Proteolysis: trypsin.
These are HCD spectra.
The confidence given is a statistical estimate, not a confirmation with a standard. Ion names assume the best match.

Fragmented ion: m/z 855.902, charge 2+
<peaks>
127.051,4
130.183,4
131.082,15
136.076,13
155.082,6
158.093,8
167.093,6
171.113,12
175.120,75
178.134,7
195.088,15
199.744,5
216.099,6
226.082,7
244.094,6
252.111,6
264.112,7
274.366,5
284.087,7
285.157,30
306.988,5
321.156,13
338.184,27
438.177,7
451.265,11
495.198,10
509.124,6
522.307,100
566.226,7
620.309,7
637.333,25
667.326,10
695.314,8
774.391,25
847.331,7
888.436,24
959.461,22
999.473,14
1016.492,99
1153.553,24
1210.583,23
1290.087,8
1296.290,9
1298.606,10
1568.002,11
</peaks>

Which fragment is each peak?
175.120 is y1 +R | 338.184 is y2 +Y | 451.265 is y3 +L | 522.307 is y4 +A | 637.333 is y5 +D | 774.391 is y6 +H | 888.436 is y7 +N | 1016.492 is y9 +GA | 1153.553 is y10 +H | 1210.583 is y11 +G | 171.113 is b2 +LG | 285.157 is b3 +N | 695.314 is b7 | 158.093 is y1-17 | 321.156 is y2-17 | 620.309 is y5-17 | 999.473 is y9-17 | 167.093 is int. GH-28 | 195.088 is int. GH | 216.099 is int. NE-28 | 226.082 is int. NE-18 | 244.094 is int. NE | 252.111 is int. NH | 438.177 is int. ANHD | 136.076 is imm. Y

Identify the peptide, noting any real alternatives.
1) LGNESGHGANHDALYR (0.99)

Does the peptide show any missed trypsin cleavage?
No, none.